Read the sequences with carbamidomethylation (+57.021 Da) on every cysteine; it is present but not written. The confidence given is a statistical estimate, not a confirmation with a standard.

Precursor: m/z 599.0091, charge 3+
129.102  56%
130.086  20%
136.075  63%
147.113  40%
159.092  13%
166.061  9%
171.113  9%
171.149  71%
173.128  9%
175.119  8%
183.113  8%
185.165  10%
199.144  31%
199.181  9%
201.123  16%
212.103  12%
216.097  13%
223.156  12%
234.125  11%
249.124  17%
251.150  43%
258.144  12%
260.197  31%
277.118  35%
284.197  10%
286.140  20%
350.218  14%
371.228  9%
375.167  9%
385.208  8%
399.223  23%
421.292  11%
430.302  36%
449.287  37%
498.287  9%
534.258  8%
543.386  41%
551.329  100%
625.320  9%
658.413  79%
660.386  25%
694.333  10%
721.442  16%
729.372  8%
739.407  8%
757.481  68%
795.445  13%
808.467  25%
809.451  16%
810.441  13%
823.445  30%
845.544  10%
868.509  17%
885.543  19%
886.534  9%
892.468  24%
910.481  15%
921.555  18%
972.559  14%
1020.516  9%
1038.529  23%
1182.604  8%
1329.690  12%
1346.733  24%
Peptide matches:
1. VVLHPNYSQVDIGLIK [0.99]
PTMs: none
Calculated mass: 1794.0040 Da
Mass error: +0.8 ppm
Matched intensity: 66%
Identified fragments:
147.113 y1+ +K
260.197 y2+ +I
430.302 y4+ +GL
543.386 y5+ +I
658.413 y6+ +D
757.481 y7+ +V
885.543 y8+ +Q
1346.733 y12+
199.144 b2+ +VV
449.287 b4+ +LH
660.386 b6+ +PN
823.445 b7+ +Y
910.481 b8+ +S
1038.529 b9+ +Q
129.102 y1-H2O+
130.086 y1-NH3+
868.509 y8-NH3+
892.468 b8-H2O+
171.149 a2+
421.292 a4+
171.113 internal IG
212.103 internal PN
216.097 internal SQ
223.156 internal LH-CO
251.150 internal LH
284.197 internal IGL
286.140 internal DIG
350.218 internal VLH
375.167 internal PNY
385.208 internal VDIG
399.223 internal DIGL
136.075 Y immonium

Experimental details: The sample was prepared from Homo sapiens. Conditions of this sample: material: wound fluid; clinical group: fingertip amputation wound; treatment: silicone finger cap. Digestion protease: trypsin. Data were collected on Q Exactive HF.